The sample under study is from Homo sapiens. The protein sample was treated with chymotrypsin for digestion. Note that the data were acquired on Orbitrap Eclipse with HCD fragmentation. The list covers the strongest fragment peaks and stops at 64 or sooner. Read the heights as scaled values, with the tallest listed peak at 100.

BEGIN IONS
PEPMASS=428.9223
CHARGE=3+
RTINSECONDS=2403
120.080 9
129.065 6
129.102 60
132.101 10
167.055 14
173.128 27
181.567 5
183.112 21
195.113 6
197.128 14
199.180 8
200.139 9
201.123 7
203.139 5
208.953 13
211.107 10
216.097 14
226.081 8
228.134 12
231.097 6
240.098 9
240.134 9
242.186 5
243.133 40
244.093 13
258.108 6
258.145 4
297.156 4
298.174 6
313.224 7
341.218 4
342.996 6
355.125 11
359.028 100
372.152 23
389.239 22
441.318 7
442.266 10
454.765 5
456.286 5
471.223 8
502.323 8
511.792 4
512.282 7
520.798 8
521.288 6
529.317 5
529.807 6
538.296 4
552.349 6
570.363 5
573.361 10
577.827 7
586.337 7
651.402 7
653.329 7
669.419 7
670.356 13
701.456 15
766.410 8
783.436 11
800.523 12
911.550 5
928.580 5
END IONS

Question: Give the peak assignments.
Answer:
132.101 → y1+
389.239 → y3+
502.323 → y4+
573.361 → y5+
701.456 → y6+
800.523 → y7+
928.580 → y8+
529.317 → y9++
586.337 → y10++
228.134 → b2+
783.436 → b7+
243.133 → y2-H2O+
911.550 → y8-NH3+
456.286 → y8-NH3++
520.798 → y9-NH3++
577.827 → y10-NH3++
211.107 → b2-NH3+
766.410 → b7-NH3+
200.139 → a2+
313.224 → int(KAI)
372.152 → int(NEQ)
441.318 → int(KAIK)
442.266 → int(AIKE)
471.223 → int(NEQV)

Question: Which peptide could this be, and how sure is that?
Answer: {"LNEQVKAIKEL": "99%"}

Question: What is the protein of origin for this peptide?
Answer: Ferritin heavy chain (FTH1, P02794), residues 139 to 149.

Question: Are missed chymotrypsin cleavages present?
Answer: Missed cleavage count: 1; located after L1.

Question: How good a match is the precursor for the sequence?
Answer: The calculated value is m/z 428.9222, and the resulting error is +0.1 ppm.

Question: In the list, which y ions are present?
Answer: y1, y3, y4, y5, y6, y7, y8, y9 and y10.